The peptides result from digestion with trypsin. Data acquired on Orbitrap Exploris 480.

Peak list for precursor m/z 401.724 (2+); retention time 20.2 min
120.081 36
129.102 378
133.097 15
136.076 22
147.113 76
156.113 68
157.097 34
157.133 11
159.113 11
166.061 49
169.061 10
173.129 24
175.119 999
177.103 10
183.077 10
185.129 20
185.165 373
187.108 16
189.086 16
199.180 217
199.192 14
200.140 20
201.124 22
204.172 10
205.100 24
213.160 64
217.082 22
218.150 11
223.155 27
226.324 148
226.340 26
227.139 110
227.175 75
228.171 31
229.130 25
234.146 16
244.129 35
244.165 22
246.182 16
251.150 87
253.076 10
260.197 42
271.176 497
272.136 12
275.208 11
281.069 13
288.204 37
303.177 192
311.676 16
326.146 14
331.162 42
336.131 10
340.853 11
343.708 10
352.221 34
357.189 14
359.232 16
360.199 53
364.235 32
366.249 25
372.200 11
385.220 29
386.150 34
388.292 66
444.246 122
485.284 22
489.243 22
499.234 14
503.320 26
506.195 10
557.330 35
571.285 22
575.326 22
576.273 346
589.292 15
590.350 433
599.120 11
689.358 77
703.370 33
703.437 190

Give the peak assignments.
175.119 y1 +R, 303.177 y2 +Q, 360.199 y3 +G, 489.243 y4 +E, 576.273 y5 +S, 689.358 y6 +L, 227.175 b2 +LL, 199.180 a2

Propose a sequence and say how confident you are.
LLSEGQR (98%)

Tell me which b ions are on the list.
b2.